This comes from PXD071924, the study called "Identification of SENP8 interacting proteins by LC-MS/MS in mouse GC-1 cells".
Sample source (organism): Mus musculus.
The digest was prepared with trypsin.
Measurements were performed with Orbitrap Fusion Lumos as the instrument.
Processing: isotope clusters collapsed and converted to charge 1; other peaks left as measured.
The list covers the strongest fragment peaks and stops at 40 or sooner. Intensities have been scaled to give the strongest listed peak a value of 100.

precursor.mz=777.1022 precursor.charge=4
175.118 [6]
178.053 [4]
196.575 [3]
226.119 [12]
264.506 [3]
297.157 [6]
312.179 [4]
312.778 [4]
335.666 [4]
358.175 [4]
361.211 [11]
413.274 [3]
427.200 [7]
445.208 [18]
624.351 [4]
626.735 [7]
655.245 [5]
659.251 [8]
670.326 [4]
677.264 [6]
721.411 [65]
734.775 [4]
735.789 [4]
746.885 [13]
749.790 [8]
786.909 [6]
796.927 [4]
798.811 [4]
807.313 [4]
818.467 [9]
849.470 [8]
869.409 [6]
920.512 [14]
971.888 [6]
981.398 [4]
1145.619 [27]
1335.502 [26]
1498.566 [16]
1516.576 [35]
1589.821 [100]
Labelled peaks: y1 +R (175.118) | y2 +H (312.179) | y5 +QAI (624.351) | y6 +P (721.411) | y6²⁺ (361.211) | y7 +Q (849.470) | y8 +A (920.512) | y10 +PQ (1145.619) | y13²⁺ +PYS (746.885) | y14 +P (1589.821) | b11²⁺ (626.735) | b12²⁺ +T (677.264) | b13 +Y (1516.576) | b14²⁺ +P (807.313) | y14-NH3²⁺ (786.909) | b12-H2O (1335.502) | b13-H2O (1498.566) | b13-H2O²⁺ (749.790) | b14-NH3²⁺ (798.811) | b17-H2O²⁺ (971.888) | int(PQ) (226.119) | int(PQA) (297.157) | int(YPP) (358.175) | int(PPYS) (445.208)
Best candidate: EDSSGMHHENQTYPPYSPQAQPQAIHR (0.90)
Formula: C132H193N41O45S; Matched intensity: 84%; Cleavages seen: 11 of 26; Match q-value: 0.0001; Protein: Tight junction protein 1 (Tjp1, P39447); Protein's organism: Mus musculus; Order not fixed by the main ion series: E1-Q11, P15-S17, P18-Q19, Q23-I25